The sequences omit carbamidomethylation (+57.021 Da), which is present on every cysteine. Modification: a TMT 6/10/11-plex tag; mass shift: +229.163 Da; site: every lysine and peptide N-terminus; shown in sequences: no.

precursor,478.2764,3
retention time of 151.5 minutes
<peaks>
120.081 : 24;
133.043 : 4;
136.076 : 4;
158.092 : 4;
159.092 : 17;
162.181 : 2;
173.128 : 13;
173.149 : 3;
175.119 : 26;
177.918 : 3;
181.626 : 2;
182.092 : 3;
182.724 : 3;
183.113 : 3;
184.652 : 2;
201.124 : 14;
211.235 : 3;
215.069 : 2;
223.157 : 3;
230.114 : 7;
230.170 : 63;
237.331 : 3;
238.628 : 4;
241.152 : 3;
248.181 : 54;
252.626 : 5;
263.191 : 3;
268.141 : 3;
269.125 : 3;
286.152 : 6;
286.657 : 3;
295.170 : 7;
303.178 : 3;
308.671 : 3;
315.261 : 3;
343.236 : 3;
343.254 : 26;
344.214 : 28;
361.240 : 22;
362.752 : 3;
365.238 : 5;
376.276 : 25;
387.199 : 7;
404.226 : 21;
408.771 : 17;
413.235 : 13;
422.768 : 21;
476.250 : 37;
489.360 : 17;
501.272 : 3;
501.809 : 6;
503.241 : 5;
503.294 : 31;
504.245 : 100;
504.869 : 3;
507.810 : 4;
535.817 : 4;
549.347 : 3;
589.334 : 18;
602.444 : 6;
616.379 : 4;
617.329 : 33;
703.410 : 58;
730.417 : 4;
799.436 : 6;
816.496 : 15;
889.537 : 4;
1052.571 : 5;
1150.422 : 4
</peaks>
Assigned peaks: 175.119 (y1 +R) | 303.178 (y2 +Q) | 404.226 (y3 +T) | 503.294 (y4 +V) | 616.379 (y5 +L) | 703.410 (y6 +S) | 816.496 (y7 +I) | 344.214 (b1 +N) | 504.245 (b2 +C) | 617.329 (b3 +I) | 730.417 (b4 +I) | 158.092 (y1-NH3) | 286.152 (y2-NH3) | 387.199 (y3-NH3) | 799.436 (b5-H2O) | 476.250 (a2) | 589.334 (a3) | 173.128 (int(IS-CO)) | 183.113 (int(IS-H2O)) | 201.124 (int(IS)) | 230.114 (int(TQ)) | 133.043 (imm(C(cam))) | 230.170 (whole tag)
Rank 1: NCIISLVTQR, 99%
Mods: only the fixed ones
Molecular formula: C58[13C]4H110N17[15N]O18S
Monoisotopic mass: 1431.8071 Da
Precursor mass error: +0.2 ppm
Intensity explained: 58%
Cleavages seen: 9 of 9
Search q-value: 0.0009
Organism: Homo sapiens
Measured neutral mass: 1431.807 Da
Order not shown by the fragments: none

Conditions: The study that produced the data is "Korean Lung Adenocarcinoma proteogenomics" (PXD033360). organism=Homo sapiens. The sample: material: lung tissue; clinical group: never-smoker lung adenocarcinoma without EGFR or ALK alteration; extract: tryptic peptides, high-pH reversed-phase fraction, global proteome; fraction: 23. The protease here was trypsin. Instrument: Q Exactive, HCD.